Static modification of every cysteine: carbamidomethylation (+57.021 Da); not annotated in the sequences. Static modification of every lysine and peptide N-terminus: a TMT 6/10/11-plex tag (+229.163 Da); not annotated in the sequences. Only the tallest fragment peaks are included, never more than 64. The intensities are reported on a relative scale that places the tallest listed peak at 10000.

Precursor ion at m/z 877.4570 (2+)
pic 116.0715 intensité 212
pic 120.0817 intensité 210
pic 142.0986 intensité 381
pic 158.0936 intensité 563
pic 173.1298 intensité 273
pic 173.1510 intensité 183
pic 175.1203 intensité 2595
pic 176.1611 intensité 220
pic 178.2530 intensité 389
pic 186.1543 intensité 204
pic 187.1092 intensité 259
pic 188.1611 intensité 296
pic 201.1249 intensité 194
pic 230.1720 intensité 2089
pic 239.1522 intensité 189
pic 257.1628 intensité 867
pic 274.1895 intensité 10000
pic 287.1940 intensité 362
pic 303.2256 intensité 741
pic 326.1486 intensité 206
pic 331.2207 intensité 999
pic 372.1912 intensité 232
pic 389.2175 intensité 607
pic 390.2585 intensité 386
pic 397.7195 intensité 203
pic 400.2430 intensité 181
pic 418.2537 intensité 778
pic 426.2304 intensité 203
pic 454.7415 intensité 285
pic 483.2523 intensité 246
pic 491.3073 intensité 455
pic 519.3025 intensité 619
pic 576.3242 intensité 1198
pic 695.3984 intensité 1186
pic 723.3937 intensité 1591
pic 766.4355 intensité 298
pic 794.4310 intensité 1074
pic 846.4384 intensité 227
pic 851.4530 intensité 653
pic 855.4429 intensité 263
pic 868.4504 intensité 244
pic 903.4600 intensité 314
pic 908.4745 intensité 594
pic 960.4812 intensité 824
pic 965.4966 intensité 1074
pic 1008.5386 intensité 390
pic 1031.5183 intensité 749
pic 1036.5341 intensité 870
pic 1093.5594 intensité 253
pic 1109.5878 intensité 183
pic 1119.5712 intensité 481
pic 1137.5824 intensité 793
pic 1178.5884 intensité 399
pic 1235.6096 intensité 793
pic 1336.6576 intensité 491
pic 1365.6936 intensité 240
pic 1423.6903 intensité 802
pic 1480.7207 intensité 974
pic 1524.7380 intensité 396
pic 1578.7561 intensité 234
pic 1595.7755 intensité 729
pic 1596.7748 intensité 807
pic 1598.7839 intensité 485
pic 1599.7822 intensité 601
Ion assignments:
Imm-F	120.0817
y1-NH3	158.0936
int(TV-CO)	173.1298
y1	175.1203
int(TV)	201.1249
intact tag	230.1720
y2-NH3	257.1628
y2	274.1895
a1	303.2256
b1	331.2207
y3-NH3	372.1912
y3	389.2175
a2	390.2585
b2-H2O	400.2430
b2	418.2537
a3	491.3073
b3	519.3025
b4	576.3242
a5	695.3984
b5	723.3937
a6	766.4355
b6	794.4310
y8	846.4384
b7	851.4530
parent-H2O^2	868.4504
y9	903.4600
b8	908.4745
y10	960.4812
b9	965.4966
a10	1008.5386
y11	1031.5183
b10	1036.5341
a11	1109.5878
b11-H2O	1119.5712
b11	1137.5824
y12	1178.5884
y13	1235.6096
y14	1336.6576
b13	1365.6936
y15	1423.6903
b14	1480.7207
Ranking: {"TSTGFAGGGATVEDVR": "99%"}
Mods: only the fixed ones; Theoretical neutral mass: 1752.8845 Da; Precursor error: +8.5 ppm; Explained intensity: 83%; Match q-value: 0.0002; From protein: Deoxyribose-phosphate aldolase (deoC, B8FUK9); Residues: 157-172; Species: Desulfitobacterium hafniense; Stretches of unproven order: V12-E13

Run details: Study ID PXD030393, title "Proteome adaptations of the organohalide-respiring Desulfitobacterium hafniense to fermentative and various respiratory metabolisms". Species sampled: Desulfitobacterium hafniense DCB-2. Experimental condition: strain: DCB-2; material: cells; extract: OFF-Gel peptide fraction; fraction: 02. Peptides were generated by digestion with trypsin. Note that the data were acquired on Orbitrap Fusion Lumos with HCD fragmentation.